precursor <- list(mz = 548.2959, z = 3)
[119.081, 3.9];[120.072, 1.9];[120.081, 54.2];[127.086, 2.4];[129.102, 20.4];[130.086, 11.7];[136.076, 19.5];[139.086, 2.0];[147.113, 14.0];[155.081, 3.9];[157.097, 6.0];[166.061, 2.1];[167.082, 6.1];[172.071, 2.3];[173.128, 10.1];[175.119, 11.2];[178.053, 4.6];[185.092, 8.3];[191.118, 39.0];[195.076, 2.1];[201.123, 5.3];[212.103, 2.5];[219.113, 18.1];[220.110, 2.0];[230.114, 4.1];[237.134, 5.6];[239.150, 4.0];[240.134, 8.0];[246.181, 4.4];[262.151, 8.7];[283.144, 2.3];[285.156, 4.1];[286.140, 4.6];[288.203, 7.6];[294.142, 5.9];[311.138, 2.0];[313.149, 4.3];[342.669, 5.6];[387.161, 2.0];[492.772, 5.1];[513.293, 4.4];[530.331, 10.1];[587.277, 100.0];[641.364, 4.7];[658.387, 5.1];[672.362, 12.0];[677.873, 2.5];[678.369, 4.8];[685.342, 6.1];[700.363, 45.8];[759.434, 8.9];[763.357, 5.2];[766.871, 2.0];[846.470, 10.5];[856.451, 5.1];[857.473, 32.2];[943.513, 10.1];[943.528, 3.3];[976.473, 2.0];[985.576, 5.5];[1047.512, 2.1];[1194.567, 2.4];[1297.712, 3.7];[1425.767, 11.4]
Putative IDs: {"SIRDDIPSTQGNLVK": "99%"}
PTMs: none
Formula: C69H119N21O25
Theoretical neutral mass: 1641.8686 Da
Mass error: -1.7 ppm
Explained intensity: 45%
Cleavages seen: 9 of 14
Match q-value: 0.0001
Source protein: Transforming growth factor beta receptor type 3 (TGFBR3, Q03167)
Protein positions: 315-329
Marked peaks: b5 at 587.277, b6 at 700.363, y1-H2O at 129.102, y1 at 147.113, a6 at 672.362, y1-NH3 at 130.086, y8 at 846.470, a2 at 173.128, y5 at 530.331, y7 at 759.434, b5++ at 294.142, b2 at 201.123, y6 at 658.387, y6-NH3 at 641.364, int(PST) at 286.140, y2 at 246.181, int(GNL) at 285.156, y9 at 943.528, int(RDD) at 387.161

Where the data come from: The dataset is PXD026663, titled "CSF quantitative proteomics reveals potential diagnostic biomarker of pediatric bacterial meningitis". Origin (species): Homo sapiens. Sample conditions: material: cerebrospinal fluid. The proteins were cleaved with trypsin. The spectra were recorded on Q Exactive. These are deconvoluted peaks, so an ion of higher charge, the precursor included, can appear at its 1+ m/z.